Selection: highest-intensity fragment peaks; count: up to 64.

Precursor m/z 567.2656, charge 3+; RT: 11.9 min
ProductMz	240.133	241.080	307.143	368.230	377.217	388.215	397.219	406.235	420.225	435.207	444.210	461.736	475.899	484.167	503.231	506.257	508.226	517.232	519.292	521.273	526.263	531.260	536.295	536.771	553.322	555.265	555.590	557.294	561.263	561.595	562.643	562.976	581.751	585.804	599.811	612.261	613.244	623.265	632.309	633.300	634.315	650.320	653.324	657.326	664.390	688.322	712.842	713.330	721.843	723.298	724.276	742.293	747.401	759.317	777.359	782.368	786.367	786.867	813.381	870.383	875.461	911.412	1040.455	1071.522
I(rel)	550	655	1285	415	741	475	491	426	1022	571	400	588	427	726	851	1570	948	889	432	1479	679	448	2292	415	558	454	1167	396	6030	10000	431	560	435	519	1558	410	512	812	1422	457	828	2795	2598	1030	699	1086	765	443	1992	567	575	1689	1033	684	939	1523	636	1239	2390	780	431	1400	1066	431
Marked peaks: {"307.143": "y2 +C[+57.0215]K", "420.225": "y3 +L", "521.273": "y4 +T", "650.320": "y5 +E", "813.381": "y6 +Y", "599.811": "y9(2+) +KEK", "657.326": "y10(2+) +D", "721.843": "y11(2+) +E", "786.367": "y12(2+) +E", "759.317": "b6", "444.210": "b7(2+) +K", "632.309": "y5-H2O", "712.842": "y11-H2O(2+)", "713.330": "y11-NH3(2+)", "777.359": "y12-H2O(2+)", "241.080": "b2-NH3", "484.167": "b4-H2O", "612.261": "b5-H2O", "613.244": "b5-NH3", "742.293": "b6-NH3", "870.383": "b7-NH3", "435.207": "b7-H2O(2+)", "517.232": "b8-NH3(2+)", "581.751": "b9-NH3(2+)", "688.322": "b11-H2O(2+)", "561.263": "prec-H2O(3+)", "561.595": "prec-NH3(3+)"}
ID: QEEDKEKYETLC[+57.0215]K (prob. 99%)
Mods: carbamidomethylation on C12 | Intensity explained: 59% | Measured neutral mass: 1698.775 Da | Order taken from the database: K5-E6, C12-K13

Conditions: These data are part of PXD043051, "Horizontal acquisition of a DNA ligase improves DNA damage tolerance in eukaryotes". Sampled organism(s): Adineta vaga. Conditions of this sample: material: whole animal soluble protein extract. Digestion of the proteins employed trypsin. The measurements were made on timsTOF Pro.